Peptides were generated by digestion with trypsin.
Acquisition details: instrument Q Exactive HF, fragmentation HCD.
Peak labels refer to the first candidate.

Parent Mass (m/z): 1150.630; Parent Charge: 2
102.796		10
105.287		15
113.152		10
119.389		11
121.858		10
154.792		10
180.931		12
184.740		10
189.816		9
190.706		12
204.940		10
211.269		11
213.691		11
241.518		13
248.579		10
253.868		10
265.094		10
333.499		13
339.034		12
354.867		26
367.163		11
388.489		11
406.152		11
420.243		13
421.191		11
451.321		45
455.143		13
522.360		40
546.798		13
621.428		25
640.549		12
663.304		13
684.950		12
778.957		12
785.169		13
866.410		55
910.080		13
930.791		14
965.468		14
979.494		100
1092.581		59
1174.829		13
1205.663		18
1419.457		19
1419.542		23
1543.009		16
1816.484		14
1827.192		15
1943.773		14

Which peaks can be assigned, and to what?
y1 451.32 | y2 522.36 | y3 621.43 | b1 420.24 | b5 866.41 | b6 979.49 | b7 1092.58 | b8 1205.66

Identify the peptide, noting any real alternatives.
(tmtpro)-DSETELLLSEEEVAK(tmtpro) 99%

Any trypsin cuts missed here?
Count: 0.

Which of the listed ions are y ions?
y1, y2 and y3.

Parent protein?
Phosphopantothenate--cysteine ligase (Ppcs, Q8VDG5), residues 273 to 287.

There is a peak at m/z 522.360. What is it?
The ion at m/z 522.360 is y2, corresponding to the last 2 residues (AK), charge 1+.